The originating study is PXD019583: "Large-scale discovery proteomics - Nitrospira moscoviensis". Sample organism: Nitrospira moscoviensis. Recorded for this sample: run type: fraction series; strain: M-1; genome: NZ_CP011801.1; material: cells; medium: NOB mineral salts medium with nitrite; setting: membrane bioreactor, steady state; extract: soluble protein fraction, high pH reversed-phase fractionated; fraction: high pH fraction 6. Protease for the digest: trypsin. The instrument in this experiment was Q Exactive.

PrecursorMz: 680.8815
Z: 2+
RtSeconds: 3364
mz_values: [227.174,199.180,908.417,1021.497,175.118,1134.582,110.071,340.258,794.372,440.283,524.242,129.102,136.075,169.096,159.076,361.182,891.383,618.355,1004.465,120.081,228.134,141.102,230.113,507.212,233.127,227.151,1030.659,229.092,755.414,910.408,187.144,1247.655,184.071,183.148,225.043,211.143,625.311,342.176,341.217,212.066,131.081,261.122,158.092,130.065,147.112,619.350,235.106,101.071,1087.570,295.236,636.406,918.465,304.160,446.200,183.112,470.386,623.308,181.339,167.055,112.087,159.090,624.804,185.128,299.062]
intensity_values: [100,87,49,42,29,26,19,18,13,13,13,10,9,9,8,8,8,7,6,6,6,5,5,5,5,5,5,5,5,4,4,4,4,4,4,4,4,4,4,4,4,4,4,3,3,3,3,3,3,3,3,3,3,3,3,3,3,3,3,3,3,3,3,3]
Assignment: ILIINNGVYGER (99%)
Modified residues: none
Molecular formula: C61H101N17O18
Precursor error: -1.9 ppm
Matched intensity: 70%
Species: Nitrospira moscoviensis
Measured neutral mass: 1359.748 Da
What each peak is: 112.087 (imm(R-NH3)) | 136.075 (imm(Y)) | 158.092 (y1-NH3) | 175.118 (y1) | 199.180 (a2) | 227.174 (b2) | 228.134 (int(IN)) | 229.092 (int(NN)) | 304.160 (y2) | 340.258 (b3) | 341.217 (int(IIN)) | 342.176 (int(INN)) | 361.182 (y3) | 446.200 (y8-NH3 2+) | 507.212 (y4-NH3) | 524.242 (y4) | 623.308 (y5) | 794.372 (y7) | 891.383 (y8-NH3) | 908.417 (y8) | 1004.465 (y9-NH3) | 1021.497 (y9) | 1134.582 (y10) | 1247.655 (y11)
Probable second peptide in the scan: SAATPLLAPVPPVK (2+, m/z 680.91): 147.112 (y1) | 159.076 (b2) | 230.113 (b3) | 440.283 (y4) | 636.406 (y6) | 1030.659 (y10)